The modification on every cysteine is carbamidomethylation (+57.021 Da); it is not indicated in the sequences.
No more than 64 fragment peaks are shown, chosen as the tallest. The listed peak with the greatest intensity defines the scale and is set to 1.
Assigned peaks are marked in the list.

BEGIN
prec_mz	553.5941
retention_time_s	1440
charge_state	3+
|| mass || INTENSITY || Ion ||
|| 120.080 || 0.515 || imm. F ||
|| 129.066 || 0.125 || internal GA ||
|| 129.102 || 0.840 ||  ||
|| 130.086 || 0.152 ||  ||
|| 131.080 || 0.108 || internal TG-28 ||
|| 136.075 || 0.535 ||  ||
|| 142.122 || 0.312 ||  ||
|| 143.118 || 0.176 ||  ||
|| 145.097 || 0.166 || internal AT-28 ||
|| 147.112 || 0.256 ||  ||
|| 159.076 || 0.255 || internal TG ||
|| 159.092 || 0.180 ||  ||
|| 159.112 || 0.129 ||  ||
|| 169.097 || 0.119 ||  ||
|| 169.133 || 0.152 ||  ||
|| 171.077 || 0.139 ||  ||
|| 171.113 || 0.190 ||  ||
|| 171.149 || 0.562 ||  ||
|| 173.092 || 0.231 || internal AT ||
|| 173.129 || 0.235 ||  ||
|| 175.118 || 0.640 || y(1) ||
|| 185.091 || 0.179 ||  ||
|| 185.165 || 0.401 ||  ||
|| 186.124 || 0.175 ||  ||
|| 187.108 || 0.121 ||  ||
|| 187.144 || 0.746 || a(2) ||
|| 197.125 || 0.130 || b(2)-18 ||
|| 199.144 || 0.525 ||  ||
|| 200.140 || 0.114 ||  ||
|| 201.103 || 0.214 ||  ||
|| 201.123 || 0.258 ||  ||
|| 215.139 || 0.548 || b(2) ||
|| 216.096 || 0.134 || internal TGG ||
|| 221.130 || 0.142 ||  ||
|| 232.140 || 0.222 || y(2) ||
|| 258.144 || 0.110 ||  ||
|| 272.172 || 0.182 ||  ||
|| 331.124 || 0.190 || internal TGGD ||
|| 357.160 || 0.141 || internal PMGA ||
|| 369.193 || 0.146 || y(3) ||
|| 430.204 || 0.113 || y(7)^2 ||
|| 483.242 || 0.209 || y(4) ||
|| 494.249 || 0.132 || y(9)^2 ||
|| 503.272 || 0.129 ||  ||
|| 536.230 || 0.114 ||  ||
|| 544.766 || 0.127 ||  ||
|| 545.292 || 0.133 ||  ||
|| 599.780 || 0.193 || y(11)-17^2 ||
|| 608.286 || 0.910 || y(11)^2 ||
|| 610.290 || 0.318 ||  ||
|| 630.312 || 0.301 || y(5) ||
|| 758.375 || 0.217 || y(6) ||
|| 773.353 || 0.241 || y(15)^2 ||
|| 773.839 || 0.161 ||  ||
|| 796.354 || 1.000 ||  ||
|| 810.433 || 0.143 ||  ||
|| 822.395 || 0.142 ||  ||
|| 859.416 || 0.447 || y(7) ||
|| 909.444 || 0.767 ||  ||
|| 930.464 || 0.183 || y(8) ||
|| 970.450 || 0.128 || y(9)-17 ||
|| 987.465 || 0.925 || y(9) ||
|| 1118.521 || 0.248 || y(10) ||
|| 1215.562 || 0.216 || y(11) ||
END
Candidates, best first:
1) ITGGDPMGATQFNHGR - 99%
Theoretical neutral mass: 1657.7631 Da | Precursor error: -1.6 ppm | Bond coverage: 13 of 15 | Observed mass: 1657.760 Da

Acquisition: Proteins run on SDS-PAGE (short or long migration), excised from a single band, with or without cysteine reduction/alkylation, trypsin digestion; Orbitrap Exploris 480 data-dependent acquisition. Recorded for this sample: material: tomb wall material. Protein cleavage by trypsin. The instrument in this experiment was Orbitrap Exploris 480.